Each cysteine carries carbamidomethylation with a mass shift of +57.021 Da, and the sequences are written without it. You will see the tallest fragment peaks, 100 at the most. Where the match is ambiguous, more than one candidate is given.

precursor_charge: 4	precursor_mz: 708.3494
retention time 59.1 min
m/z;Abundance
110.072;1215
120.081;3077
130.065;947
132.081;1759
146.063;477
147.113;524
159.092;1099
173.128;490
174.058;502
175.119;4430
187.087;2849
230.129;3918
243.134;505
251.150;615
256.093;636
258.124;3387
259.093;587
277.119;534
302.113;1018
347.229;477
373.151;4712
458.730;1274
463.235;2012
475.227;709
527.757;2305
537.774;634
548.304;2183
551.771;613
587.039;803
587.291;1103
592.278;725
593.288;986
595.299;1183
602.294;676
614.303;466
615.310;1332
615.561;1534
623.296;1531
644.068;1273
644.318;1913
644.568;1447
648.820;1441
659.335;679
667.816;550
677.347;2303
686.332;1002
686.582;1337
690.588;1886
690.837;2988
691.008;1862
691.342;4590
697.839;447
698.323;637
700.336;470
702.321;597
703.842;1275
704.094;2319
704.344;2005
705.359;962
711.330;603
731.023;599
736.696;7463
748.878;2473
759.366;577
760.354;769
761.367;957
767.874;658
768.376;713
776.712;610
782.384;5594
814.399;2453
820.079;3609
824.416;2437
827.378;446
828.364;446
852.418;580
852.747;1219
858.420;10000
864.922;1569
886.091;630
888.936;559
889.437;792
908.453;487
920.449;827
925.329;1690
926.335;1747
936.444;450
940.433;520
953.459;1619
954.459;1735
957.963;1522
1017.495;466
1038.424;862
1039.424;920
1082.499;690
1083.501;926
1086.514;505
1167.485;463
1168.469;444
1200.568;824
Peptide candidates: {"AWDLHHRWTMSLLEEFFRQGDR": "firm, 99%"}
Chemical formula: C128H184N38O34S | Theoretical neutral mass: 2829.3558 Da | Cleavages seen: 17 of 21 | Neutral mass: 2829.368 Da | Order taken from the database: F16-R18, Q19-D21
Explained peaks: 858.42 y(20)+++, 736.70 y(17)+++, 782.38 y(18)+++, 373.15 b(3), 175.12 y(1), 230.13 a(2), 820.08 y(19)+++, 258.12 b(2), 120.08 F immonium, 690.84 y(21)++++ isotope, 748.88 y(12)++, 814.40 y(13)++, 824.42 b(13)++, 704.09 parent-NH3++++, 527.76 y(8)++, 463.24 y(7)++, 704.34 parent-NH3++++ isotope, 644.32 y(20)++++ isotope, 690.59 y(21)++++, 691.01 y(16)+++, 953.46 b(15)++, 864.92 y(14)++, 615.56 y(19)++++ isotope, 623.30 b(5), 957.96 y(15)++, 644.57 y(20)++++ 2nd isotope, 648.82 y(10)++, 615.31 y(19)++++, 703.84 parent-H2O++++, 458.73 b(7)++, 644.07 y(20)++++, 110.07 H immonium, 595.30 a(5), 159.09 W immonium, 302.11 int WD, 593.29 b(9)-H2O++, 705.36 y(11)++, 761.37 y(6)-NH3, 920.45 y(21)+++, 889.44 b(14)++ isotope, 760.35 b(6), 592.28 y(9)++, 768.38 b(12)++ isotope, 475.23 y(4), 602.29 b(9)++, 767.87 b(12)++, 886.09 b(21)+++, 251.15 int LH, 551.77 b(8)++, 711.33 b(11)++, 702.32 b(11)-H2O++, 259.09 int EE, 759.37 b(12)-NH3++, 888.94 b(14)++, 667.82 b(10)++, 277.12 int EF, 243.13 int LE, 614.30 y(5)-NH3

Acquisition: The sample comes from Homo sapiens. Digestion: trypsin. Precursors were fragmented using HCD.